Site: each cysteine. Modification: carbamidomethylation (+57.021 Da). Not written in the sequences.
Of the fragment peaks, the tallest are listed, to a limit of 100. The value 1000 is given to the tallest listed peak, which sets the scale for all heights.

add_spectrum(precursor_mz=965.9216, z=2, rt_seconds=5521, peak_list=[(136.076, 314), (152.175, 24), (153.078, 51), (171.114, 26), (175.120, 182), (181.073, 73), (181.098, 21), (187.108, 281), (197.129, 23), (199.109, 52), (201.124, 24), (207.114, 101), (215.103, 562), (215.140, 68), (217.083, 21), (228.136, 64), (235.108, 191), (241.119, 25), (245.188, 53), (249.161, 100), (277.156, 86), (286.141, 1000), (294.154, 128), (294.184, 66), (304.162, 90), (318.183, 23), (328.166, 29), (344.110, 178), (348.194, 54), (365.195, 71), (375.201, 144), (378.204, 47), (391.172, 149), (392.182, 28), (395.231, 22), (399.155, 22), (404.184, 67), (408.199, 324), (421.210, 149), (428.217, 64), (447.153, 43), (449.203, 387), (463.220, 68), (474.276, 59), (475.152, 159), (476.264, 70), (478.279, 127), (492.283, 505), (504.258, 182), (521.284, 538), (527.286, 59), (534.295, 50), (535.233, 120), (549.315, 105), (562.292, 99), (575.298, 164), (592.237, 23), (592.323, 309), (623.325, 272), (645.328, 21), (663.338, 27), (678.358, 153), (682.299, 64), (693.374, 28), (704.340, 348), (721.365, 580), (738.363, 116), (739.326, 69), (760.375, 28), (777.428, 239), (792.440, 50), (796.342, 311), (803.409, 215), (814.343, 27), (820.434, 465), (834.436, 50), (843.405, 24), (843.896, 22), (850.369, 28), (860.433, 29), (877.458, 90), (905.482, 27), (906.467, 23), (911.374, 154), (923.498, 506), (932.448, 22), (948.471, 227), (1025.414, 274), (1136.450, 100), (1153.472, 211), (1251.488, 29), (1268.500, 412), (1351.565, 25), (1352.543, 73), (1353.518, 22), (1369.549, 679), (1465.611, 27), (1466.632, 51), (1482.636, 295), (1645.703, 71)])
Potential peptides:
* DVAYLTDQNDGGFCAER (0.99)
Chemical formula: C80H119N23O31S | Theoretical neutral mass: 1929.8163 Da | Mass error: +6.4 ppm | Explained intensity: 47% | Protein: Chitin-binding type-2 domain-containing protein (NEMVEDRAFT_v1g180912, A7RQV4) | Location: 153-169 | Taxon: Nematostella vectensis
Marked peaks: Y immonium at 136.076 | internal-VA at 171.114 | y1 at 175.120 | a2 at 187.108 | internal-LT-H2O at 197.129 | internal-AY-CO at 207.114 | b2 at 215.103 | internal-LT at 215.140 | internal-TD at 217.083 | internal-AY at 235.108 | internal-YL-CO at 249.161 | internal-YL at 277.156 | b3 at 286.141 | y2 at 304.162 | internal-AYL at 348.194 | y3 at 375.201 | internal-YLT at 378.204 | a4 at 421.210 | b4 at 449.203 | a5 at 534.295 | y4 at 535.233 | b5 at 562.292 | b6-H2O at 645.328 | b6 at 663.338 | y5 at 682.299 | y6 at 739.326 | y7 at 796.342 | y14-H2O²⁺ at 814.343 | y8 at 911.374 | y9 at 1025.414 | y10-NH3 at 1136.450 | y10 at 1153.472 | y11-NH3 at 1251.488 | y11 at 1268.500 | y12 at 1369.549 | y13-NH3 at 1465.611 | y13 at 1482.636 | y14 at 1645.703

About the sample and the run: The sample was sourced from Nematostella vectensis. Conditions of this sample: material: whole polyps (3 females pooled); strain: North Carolina population; treatment: control (20 °C, normal conditions). Protease for the digest: trypsin. Recorded with HCD fragmentation (instrument: Q Exactive).